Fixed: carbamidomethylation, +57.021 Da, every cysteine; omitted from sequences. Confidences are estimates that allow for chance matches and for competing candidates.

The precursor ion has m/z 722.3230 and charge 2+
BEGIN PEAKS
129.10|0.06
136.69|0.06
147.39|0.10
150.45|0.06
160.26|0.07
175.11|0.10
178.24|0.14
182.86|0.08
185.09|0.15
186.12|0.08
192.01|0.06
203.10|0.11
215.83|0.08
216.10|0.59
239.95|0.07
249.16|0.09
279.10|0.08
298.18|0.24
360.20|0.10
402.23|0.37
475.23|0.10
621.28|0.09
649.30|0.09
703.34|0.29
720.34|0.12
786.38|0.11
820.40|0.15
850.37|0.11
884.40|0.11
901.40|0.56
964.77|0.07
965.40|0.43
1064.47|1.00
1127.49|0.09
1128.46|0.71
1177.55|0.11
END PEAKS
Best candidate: TTLYDM(ox)EVDAGGR
Est. probability: 0.99
Mods: oxidation on M6
Formula: C59H94N16O24S
Calculated mass: 1442.6348 Da
Precursor mass error: -2.3 ppm
Share of listed intensity explained: 62%
Bonds covered: 7 of 12
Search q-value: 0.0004
Neutral mass: 1442.631 Da
Assignments:
y10-CH4SO	1064.47
y10	1128.46
y9-CH4SO	901.40
y9	965.40
y7	703.34
b3-H2O	298.18
b2-H2O	185.09
b2	203.10
y11-CH4SO	1177.55
y8	850.37
y8-CH4SO	786.38
a2	175.11
y4	360.20
y5	475.23
y11²⁺	621.28

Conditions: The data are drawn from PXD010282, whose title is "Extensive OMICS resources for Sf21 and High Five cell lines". Organisms in this study: Spodoptera frugiperda and Trichoplusia ni. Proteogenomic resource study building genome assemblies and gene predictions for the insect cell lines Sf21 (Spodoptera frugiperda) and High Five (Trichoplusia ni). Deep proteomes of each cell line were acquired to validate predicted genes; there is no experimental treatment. Experimental condition: strain: High Five; material: cells; extract: tryptic peptides, high pH reversed-phase prefractionated; method: MaxQuant Andromeda peak list, HCD FTMS. Protease for the digest: trypsin. Note that fragments of known charge are reported as if singly charged.